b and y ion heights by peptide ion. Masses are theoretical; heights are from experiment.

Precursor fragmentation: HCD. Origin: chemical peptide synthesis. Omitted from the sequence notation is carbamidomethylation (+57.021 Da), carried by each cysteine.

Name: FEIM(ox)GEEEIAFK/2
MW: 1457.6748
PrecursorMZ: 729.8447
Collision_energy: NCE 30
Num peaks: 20
147.113 20 y(1)
277.118 99 b(2)
294.181 22 y(2)
365.218 28 y(3)
390.202 17 b(3)
478.302 11 y(4)
535.247 17 y(9)^2+
537.238 8 b(4)
591.789 43 y(10)^2+
607.345 8 y(5)
723.302 2 b(6)
736.388 13 y(6)
865.430 8 y(7)
922.452 100 y(8)
981.387 5 b(8)
1069.487 57 y(9)
1094.471 2 b(9)
1165.508 1 b(10)
1182.571 28 y(10)
1311.614 4 y(11)

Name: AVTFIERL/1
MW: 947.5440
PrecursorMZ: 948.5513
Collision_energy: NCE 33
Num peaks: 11
171.113 18 b(2)
272.160 71 b(3)
288.203 100 y(2)
417.246 24 y(3)
419.229 71 b(4)
530.330 12 y(4)
532.313 41 b(5)
661.356 12 b(6)
677.398 12 y(5)
778.446 12 y(6)
817.457 71 b(7)

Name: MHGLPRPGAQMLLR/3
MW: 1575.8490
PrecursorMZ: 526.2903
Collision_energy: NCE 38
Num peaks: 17
175.119 33 y(1)
269.107 29 b(2)
288.203 3 y(2)
326.128 8 b(3)
401.287 2 y(3)
443.252 5 y(8)^2+
521.303 1 y(9)^2+
523.272 5 b(10)^2+
532.328 3 y(4)
569.829 22 y(10)^2+
645.334 1 b(12)^2+
654.882 100 y(12)^2+
660.386 3 y(5)
723.412 12 y(13)^2+
731.423 2 y(6)
788.445 3 y(7)
885.497 23 y(8)